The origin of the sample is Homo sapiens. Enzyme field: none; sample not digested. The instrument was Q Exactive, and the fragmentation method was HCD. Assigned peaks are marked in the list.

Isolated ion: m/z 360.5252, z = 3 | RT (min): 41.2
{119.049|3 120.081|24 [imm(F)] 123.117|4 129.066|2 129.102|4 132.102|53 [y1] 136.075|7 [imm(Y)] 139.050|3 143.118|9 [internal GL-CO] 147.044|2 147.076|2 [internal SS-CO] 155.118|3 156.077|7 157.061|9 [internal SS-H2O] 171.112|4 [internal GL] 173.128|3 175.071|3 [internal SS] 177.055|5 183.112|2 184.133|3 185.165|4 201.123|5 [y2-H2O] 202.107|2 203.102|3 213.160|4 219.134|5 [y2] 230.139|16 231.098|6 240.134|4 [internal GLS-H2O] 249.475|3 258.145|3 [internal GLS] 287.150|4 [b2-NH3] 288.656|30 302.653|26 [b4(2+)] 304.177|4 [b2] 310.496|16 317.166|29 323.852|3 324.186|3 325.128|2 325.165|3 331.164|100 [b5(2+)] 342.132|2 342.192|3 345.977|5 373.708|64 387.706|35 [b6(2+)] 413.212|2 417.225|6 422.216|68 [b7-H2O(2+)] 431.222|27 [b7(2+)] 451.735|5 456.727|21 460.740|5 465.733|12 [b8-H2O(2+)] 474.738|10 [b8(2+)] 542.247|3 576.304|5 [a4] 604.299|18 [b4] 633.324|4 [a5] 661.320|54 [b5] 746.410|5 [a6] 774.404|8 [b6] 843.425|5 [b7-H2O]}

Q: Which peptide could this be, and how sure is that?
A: FRYHGLSSL (firm, 99%)

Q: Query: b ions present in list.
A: b2, b4, b5, b6, b7 and b8.